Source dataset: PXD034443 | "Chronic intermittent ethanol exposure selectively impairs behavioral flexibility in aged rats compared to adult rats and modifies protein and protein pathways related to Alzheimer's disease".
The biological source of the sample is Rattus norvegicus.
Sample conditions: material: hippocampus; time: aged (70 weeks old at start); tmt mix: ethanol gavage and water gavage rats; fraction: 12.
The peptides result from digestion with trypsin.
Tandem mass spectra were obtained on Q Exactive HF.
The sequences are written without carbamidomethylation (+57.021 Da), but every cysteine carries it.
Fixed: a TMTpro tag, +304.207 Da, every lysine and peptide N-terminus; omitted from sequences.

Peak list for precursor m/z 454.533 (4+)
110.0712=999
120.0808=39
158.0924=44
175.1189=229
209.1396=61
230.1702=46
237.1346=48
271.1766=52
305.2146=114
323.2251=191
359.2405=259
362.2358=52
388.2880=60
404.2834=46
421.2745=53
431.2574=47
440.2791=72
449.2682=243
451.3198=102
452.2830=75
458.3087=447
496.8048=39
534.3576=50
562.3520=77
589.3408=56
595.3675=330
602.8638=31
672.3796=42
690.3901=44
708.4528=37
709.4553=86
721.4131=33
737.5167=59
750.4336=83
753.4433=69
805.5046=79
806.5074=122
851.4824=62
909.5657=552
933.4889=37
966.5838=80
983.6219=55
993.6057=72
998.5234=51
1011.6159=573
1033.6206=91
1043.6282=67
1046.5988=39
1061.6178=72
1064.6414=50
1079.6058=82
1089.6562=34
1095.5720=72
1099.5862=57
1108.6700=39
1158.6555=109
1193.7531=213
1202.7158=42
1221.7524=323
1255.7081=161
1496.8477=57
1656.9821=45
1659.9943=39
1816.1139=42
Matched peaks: 110.0712 immonium H | 158.0924 y(1)-NH3 | 175.1189 y(1) | 209.1396 internal HV-CO | 237.1346 internal HV | 271.1766 y(2)-NH3 | 305.2146 cleaved tag | 359.2405 y(3) | 458.3087 y(4) | 496.8048 b(4)-H2O(2+) | 595.3675 y(5) | 708.4528 y(6) | 737.5167 b(1) | 805.5046 y(7) | 909.5657 b(3) | 1089.6562 b(5)-H2O
Match: KGDTPLHVAIR
Posterior probability: 99%
Elemental formula: C69[13C]14H141N19[15N]4O21
Monoisotopic mass: 1814.1023 Da
Intensity explained: 44%
Cleavages seen: 8 of 10
Protein: Kinase D-interacting substrate of 220 kDa (Kidins220, Q9EQG6)
Location: 367-377
Organism: Rattus norvegicus
Measured neutral mass: 1814.103 Da